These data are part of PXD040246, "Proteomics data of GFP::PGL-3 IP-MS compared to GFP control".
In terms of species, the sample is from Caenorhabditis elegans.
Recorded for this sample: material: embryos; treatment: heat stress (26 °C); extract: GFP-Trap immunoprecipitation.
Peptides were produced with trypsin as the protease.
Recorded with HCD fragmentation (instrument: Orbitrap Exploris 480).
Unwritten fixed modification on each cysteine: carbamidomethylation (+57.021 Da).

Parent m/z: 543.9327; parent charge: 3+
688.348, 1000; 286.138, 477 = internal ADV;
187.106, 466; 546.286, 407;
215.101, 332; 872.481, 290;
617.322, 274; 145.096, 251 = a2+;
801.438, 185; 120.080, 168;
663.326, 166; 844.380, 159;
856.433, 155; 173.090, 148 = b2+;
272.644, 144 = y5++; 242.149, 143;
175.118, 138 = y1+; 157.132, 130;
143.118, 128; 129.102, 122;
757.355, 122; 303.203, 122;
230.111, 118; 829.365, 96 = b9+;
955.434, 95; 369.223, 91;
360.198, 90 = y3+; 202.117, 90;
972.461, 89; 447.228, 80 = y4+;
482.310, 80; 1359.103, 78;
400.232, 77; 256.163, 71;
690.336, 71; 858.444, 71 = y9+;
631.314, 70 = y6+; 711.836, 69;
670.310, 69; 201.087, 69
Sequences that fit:
1. TAAEADVNGLGSPSANR (prob. 99%)
Calculated monoisotopic mass: 1628.7754 Da | Error: +0.5 ppm | Matched intensity: 22% | Bonds covered: 8 of 16 | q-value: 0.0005 | From protein: High mobility group protein hmg-12 (hmg-12, G5EDQ2) | Protein positions: 220-236 | Organism: Caenorhabditis elegans | Order not shown by the fragments: T1-A2, A3-N8, L10-G11, A15-N16